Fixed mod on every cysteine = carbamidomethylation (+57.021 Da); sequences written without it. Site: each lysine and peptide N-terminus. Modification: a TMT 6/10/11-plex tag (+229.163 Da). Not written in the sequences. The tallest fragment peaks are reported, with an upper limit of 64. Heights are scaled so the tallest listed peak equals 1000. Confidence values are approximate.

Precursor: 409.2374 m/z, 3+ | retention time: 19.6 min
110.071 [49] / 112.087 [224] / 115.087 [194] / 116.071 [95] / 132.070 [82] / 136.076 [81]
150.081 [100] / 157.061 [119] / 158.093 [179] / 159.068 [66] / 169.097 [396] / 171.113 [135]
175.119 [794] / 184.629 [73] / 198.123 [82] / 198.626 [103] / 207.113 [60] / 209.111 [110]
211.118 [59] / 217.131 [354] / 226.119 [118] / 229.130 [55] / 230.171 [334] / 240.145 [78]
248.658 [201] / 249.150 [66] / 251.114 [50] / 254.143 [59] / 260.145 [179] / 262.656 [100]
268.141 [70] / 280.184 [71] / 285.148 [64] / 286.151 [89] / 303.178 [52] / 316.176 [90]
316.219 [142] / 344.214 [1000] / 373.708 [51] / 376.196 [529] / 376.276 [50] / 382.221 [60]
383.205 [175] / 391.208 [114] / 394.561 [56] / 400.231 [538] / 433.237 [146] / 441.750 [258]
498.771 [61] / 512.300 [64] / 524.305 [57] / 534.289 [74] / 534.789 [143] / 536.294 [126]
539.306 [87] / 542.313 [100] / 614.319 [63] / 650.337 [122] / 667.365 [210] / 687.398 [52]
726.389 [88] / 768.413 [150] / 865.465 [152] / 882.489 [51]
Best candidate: NPTQRPQR (almost certain)
Elemental formula: C48[13C]4H89N18[15N]O15
Calculated mass: 1224.6890 Da
Error: +1.1 ppm
Share of listed intensity explained: 51%
Cleavages seen: 5 of 7
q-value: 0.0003
Protein: Small ribosomal subunit protein eS10A (RPS10A, Q08745)
Organism: Saccharomyces cerevisiae
Precursor neutral mass: 1224.690 Da
Interpreted peaks: immonium R-NH3 112.087, y(1)-NH3 158.093, y(1) 175.119, int. PQ-CO 198.123, int. PQ 226.119, whole tag 230.171, y(2)-NH3 286.151, y(2) 303.178, a(1) 316.219, b(1) 344.214, y(3)-H2O 382.221, y(3)-NH3 383.205, y(3) 400.231, y(7)-NH3^2 433.237, y(7)^2 441.750, b(3)-H2O 524.305, y(4)-NH3 539.306, b(3) 542.313, y(5)-NH3 667.365, y(6)-NH3 768.413, y(7)-NH3 865.465, y(7) 882.489

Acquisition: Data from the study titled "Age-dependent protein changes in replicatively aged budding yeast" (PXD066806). Sample species: Saccharomyces cerevisiae. Sample details: strain: BY4743 (diploid); material: isolated nuclei. The sample was digested using trypsin. The experiment used Q Exactive as its mass spectrometer.